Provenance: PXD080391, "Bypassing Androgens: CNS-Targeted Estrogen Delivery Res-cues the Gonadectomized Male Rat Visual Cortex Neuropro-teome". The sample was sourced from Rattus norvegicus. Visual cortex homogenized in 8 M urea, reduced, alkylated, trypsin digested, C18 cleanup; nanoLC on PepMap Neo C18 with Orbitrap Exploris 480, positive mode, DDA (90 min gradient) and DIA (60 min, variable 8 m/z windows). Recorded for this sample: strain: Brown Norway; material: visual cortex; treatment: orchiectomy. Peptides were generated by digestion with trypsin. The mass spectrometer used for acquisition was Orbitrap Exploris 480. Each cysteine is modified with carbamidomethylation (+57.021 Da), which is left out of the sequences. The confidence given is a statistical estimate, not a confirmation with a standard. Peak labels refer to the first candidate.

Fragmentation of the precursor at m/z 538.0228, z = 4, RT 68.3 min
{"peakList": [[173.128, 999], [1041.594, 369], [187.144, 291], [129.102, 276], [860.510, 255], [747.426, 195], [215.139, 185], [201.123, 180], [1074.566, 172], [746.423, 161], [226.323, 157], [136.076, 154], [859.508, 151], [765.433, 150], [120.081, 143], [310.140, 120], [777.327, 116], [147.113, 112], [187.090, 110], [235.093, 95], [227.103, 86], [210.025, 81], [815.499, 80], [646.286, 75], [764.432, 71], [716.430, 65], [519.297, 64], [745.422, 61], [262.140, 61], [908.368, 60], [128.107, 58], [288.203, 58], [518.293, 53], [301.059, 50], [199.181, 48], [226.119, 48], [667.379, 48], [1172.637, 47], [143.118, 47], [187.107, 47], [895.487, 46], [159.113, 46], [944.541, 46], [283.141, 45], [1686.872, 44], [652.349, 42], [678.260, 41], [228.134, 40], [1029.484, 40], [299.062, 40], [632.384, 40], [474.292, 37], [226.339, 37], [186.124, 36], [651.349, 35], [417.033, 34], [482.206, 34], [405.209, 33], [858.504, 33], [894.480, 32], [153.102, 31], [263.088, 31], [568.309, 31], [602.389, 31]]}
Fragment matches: [(147.11, "y1"), (262.14, "y2"), (474.29, "y4"), (602.39, "y5"), (716.43, "y6"), (815.50, "y7"), (944.54, "y8"), (1041.59, "y9"), (1172.64, "y10"), (1686.87, "y15"), (201.12, "b2"), (129.10, "y1-H2O"), (173.13, "a2"), (568.31, "internal PEVNK"), (667.38, "internal PEVNKV")]
Best match: SIMMDGKDVMPEVNKVLDK (prob. 0.99)
Modified residues: none
Monoisotopic mass: 2148.0629 Da
Bond coverage: 11 of 18
Source protein: Glucose-6-phosphate isomerase (Gpi, Q6P6V0)
Position in protein: 110-128
Species: Rattus norvegicus
Residues whose order the peaks leave open: S1-I2, D5-V9, V16-L17
Likely also present: TLINILTER, 2+, precursor 536.82. Ions: b2 215.14, y3 405.21, y4 518.29, y6 745.42, y7 858.50